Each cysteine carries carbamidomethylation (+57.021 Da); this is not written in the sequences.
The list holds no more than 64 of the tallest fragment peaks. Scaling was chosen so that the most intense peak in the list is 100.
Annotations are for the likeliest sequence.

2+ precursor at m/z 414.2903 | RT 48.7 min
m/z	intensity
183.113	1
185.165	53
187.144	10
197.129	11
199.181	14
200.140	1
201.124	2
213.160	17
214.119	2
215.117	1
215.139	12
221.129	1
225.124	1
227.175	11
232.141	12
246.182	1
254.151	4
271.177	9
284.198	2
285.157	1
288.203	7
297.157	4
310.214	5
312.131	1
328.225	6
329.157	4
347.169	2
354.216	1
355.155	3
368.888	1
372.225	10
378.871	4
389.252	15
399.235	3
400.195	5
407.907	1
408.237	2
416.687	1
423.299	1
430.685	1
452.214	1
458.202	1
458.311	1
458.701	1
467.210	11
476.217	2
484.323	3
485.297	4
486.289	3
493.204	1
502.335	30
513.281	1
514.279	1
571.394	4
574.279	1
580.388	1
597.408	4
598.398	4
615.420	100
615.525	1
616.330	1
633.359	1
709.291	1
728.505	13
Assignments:
* 288.203 = y2
* 389.252 = y3
* 502.335 = y4
* 615.420 = y5
* 728.505 = y6
* 213.160 = b2
* 271.177 = y2-NH3
* 372.225 = y3-NH3
* 484.323 = y4-H2O
* 597.408 = y5-H2O
* 598.398 = y5-NH3
* 185.165 = a2
* 187.144 = internal-LT-CO
* 197.129 = internal-LT-H2O
* 199.181 = internal-IL-CO
* 215.139 = internal-LT
* 227.175 = internal-IL
* 310.214 = internal-LLT-H2O
* 328.225 = internal-LLT
Peptide matches:
- VILLTLR (0.99)
Modified residues: none; Molecular formula: C39H74N10O9; Measured neutral mass: 826.566 Da; Stretches of unproven order: L6-R7

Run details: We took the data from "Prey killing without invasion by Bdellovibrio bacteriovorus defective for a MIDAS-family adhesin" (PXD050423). For digestion, trypsin was used. Precursors were fragmented using HCD; instrument: Q Exactive.